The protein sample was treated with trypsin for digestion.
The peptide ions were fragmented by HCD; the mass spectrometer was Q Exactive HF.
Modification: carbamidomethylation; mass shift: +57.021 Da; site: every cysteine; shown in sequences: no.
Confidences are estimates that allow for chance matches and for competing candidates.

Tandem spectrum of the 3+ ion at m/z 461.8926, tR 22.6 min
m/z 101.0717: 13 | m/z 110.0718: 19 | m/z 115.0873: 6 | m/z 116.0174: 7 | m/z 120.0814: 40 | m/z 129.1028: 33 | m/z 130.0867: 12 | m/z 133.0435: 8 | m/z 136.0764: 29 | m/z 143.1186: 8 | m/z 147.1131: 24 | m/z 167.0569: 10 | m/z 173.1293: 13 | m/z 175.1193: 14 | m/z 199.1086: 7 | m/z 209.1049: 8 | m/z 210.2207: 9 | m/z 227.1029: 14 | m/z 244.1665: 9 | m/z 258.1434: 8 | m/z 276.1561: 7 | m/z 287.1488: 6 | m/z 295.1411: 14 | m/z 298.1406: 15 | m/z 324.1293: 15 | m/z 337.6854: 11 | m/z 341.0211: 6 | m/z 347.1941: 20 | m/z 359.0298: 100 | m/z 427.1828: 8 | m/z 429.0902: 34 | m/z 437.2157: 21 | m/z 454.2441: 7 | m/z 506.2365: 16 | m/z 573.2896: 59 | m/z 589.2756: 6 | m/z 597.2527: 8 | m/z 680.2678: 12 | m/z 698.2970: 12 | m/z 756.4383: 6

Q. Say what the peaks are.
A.
- 147.1131: y1
- 276.1561: y2
- 347.1941: y3
- 573.2896: y5
- 287.1488: y5++
- 209.1049: b2
- 324.1293: b3
- 437.2157: b4
- 597.2527: b5
- 698.2970: b6
- 129.1028: y1-H2O
- 130.0867: y1-NH3
- 258.1434: y2-H2O
- 298.1406: int PEA
- 427.1828: int PEAE
- 110.0718: immonium H
- 133.0435: immonium C(cam)

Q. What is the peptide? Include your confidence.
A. HADLCTLPEAEK
Reliability: 99%

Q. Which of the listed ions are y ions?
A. y1, y2, y3 and y5.

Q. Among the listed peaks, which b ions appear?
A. b2, b3, b4, b5 and b6.

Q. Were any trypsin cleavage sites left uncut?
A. No missed sites.